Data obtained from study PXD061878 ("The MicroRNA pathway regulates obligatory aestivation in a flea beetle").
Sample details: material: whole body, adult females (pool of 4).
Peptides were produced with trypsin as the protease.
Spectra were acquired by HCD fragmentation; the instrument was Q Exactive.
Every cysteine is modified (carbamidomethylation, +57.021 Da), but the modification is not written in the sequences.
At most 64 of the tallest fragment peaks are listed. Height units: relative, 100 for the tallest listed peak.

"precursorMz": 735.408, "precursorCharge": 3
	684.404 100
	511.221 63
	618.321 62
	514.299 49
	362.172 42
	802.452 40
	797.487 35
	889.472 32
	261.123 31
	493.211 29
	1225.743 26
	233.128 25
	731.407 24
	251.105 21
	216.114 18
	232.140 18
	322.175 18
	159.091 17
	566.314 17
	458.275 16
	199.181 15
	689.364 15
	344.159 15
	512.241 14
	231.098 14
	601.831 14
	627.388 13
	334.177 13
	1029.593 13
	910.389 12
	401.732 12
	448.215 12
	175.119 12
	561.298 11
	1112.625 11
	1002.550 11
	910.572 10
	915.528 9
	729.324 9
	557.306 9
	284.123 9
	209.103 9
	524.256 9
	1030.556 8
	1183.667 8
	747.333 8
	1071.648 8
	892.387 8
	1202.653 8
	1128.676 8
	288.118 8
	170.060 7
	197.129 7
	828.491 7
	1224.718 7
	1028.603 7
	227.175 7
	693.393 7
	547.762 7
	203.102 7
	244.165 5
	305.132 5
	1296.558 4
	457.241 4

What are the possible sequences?
AHPNGLVLITDALSALGLTDGR 99%

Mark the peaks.
y1 at 175.119 | y2 at 232.140 | y4 at 448.215 | y5 at 561.298 | y6 at 618.321 | y7 at 731.407 | y9 at 889.472 | y10 at 1002.550 | b2 at 209.103 | b7 at 689.364 | b8 at 802.452 | b8++ at 401.732 | b9 at 915.528 | b9++ at 458.275 | b11++ at 566.314 | b12 at 1202.653 | b12++ at 601.831 | b11-H2O++ at 557.306 | internal-TDA at 288.118

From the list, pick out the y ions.
y1, y2, y4, y5, y6, y7, y9 and y10.

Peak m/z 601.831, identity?
m/z 601.831 is identified as b12++, representing the first 12 residues (AHPNGLVLITDA), charge 2+.